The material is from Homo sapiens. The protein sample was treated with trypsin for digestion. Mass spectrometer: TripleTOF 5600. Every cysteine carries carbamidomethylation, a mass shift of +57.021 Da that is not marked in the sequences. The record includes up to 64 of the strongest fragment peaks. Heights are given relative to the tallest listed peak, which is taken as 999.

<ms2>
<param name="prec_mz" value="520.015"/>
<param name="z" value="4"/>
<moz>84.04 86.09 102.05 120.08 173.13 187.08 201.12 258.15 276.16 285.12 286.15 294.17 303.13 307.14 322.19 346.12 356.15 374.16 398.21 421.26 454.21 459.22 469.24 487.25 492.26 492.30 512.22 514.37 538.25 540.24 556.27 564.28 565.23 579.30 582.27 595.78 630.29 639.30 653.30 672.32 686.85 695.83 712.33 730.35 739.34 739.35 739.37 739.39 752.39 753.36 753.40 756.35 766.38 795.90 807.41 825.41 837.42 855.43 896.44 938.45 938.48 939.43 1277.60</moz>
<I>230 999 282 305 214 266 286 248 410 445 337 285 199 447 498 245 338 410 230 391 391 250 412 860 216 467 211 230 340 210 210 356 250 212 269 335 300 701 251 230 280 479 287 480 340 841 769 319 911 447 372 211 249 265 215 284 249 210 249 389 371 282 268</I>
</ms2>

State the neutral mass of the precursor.
With 1.00728 as the proton mass, (m/z − 1.00728) × 4 = 2076.031 Da.

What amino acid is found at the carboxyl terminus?
Lysine, i.e. K.

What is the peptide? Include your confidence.
#1 ISNTAISISDHTALAQFCK, 99%

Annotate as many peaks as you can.
84.04 → imm. Q-NH3
86.09 → imm. L/I
120.08 → imm. F
173.13 → a2
201.12 → b2
285.12 → SNT-H2O internal
303.13 → SNT internal
374.16 → SNTA internal
398.21 → b4-H2O
454.21 → y3
469.24 → b5-H2O
487.25 → b5
582.27 → y4
595.78 → y10++
630.29 → y11-H2O++
639.30 → y11++
653.30 → y5
686.85 → y12-H2O++
695.83 → y12++
730.35 → y13-H2O++
739.35 → y13++
739.39 → b15-H2O++
766.38 → y6
795.90 → y14++
837.42 → y7
938.48 → y8
1277.60 → y11

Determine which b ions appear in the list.
b2 and b5.

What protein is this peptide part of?
Trifunctional purine biosynthetic protein adenosine-3 (GART, P22102), residues 45 to 63.

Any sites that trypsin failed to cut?
None were missed.

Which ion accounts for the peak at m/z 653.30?
m/z 653.30 is due to y5, that is, the last 5 residues (AQFCK), charge 1+.